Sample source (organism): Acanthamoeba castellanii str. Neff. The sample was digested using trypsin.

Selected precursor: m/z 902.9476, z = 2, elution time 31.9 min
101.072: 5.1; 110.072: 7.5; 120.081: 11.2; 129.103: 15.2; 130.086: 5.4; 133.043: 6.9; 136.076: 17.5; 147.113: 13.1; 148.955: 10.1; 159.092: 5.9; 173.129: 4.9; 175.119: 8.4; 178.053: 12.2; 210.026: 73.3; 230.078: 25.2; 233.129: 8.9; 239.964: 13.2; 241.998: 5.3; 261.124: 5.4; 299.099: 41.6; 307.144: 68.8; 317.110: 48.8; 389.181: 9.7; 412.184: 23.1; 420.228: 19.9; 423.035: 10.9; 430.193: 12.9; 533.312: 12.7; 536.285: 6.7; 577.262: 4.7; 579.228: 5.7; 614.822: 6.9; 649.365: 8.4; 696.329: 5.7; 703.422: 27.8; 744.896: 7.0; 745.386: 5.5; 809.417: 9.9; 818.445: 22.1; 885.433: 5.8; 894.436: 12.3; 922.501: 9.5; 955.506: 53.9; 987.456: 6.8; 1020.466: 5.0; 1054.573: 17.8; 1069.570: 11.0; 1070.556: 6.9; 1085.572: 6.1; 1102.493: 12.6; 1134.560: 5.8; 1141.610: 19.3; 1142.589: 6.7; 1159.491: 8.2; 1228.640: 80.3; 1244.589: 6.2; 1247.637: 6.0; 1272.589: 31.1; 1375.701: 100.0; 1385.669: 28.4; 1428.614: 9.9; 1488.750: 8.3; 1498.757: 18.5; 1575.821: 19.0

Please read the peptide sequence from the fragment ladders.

The precursor ion (m/z 902.9476, charge 2+) has a neutral mass of 1803.881 Da.

The y series goes from the C-terminus, and its starting value is water plus a proton (19.018):
y1 147.113: +128.095 = K
y2 307.144: +160.031 = C(+57.02)
y3 420.228: +113.084 = L/I
y4 533.312: +113.084 = L/I
y6 703.422: +170.110 = possibly A + V, or G + L/I (order not shown)
y7 818.445: +115.023 = D
y8 955.506: +137.061 = H
y9 1054.573: +99.067 = V
y10 1141.610: +87.037 = S
y11 1228.640: +87.030 = S
y12 1375.701: +147.061 = F
y14 1575.821: +200.120 = possibly L/I + S, or T + V (order not shown)
Delta mass, final y ion to intact peptide (MH+): 229.07 = possibly D + N (order not shown)

Take a proton (1.007) as the start and read the b series from the N-terminus:
b2 230.078: +229.071 = possibly D + N (order not shown)
b3 317.110: +87.032 = S
b4 430.193: +113.083 = L/I
b5 577.262: +147.069 = F
b 987.456: +410.194 = a gap that this step does not resolve
b 1272.589: +285.133 = possibly E + R, or V + W (order not shown)
b 1385.669: +113.080 = L/I
b 1498.757: +113.088 = L/I
What is left from the last b ion to MH+ less water: 288.12 = possibly C(+57.02) + K (order not shown)

So far the sequence reads <gap 229.071>SLFSSVHD<gap 170.110>LLC(cam)K, with masses in place of the unread parts. Any L could be I.

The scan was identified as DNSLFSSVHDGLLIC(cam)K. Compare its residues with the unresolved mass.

229.071 = DN (calculated 229.070)
170.110 = GL (calculated 170.106)
The peptide's calculated mass is 1803.883 Da.

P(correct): 99%
What each peak is: {"110.072": "Imm-H", "120.081": "Imm-F", "129.103": "y1-H2O", "130.086": "y1-NH3", "133.043": "Imm-C(cam)", "147.113": "y1", "230.078": "b2", "299.099": "b3-H2O", "307.144": "y2", "317.110": "b3", "412.184": "b4-H2O", "420.228": "y3", "430.193": "b4", "533.312": "y4", "577.262": "b5", "614.822": "y11 2+", "703.422": "y6", "744.896": "y13 2+", "818.445": "y7", "894.436": "parent-NH3 2+", "955.506": "y8", "987.456": "b9", "1054.573": "y9", "1141.610": "y10", "1228.640": "y11", "1244.589": "a12", "1272.589": "b12", "1375.701": "y12", "1385.669": "b13", "1498.757": "b14", "1575.821": "y14"}